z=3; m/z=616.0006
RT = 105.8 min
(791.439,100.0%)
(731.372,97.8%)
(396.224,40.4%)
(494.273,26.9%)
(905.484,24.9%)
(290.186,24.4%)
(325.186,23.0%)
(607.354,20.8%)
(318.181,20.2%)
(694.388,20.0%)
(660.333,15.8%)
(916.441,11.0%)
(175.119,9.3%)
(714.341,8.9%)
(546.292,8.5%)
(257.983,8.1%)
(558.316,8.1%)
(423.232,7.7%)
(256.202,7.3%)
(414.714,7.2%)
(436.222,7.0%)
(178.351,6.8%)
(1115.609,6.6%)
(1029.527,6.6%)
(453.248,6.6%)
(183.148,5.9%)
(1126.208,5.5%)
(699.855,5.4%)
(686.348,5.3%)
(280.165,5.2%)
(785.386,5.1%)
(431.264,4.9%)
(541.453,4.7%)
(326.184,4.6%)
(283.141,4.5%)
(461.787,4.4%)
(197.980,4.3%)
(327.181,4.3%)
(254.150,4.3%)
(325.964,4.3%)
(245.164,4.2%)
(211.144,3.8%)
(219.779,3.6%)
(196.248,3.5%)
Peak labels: y1 = 175.119; y3 = 423.232; y4 = 494.273; y5 = 607.354; y6 = 694.388; y7 = 791.439; y7++ = 396.224; y8 = 905.484; y8++ = 453.248; y10 = 1115.609; y10++ = 558.316; b2 = 318.181; b3 = 431.264; b4 = 546.292; b5 = 660.333; b6 = 731.372; y13-NH3++ = 699.855; b6-NH3 = 714.341; a2 = 290.186; internal PL-CO = 183.148; internal PL = 211.144; internal NAP = 283.141; internal PLN = 325.186
Candidates:
#1 [Carbamidomethyl]-LFIDNAPLNPSIATFR [70%]

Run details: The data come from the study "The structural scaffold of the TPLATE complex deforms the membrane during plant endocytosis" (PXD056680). Species of origin: Arabidopsis thaliana. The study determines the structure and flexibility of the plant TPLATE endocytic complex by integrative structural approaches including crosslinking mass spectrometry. Digestion of the proteins employed trypsin.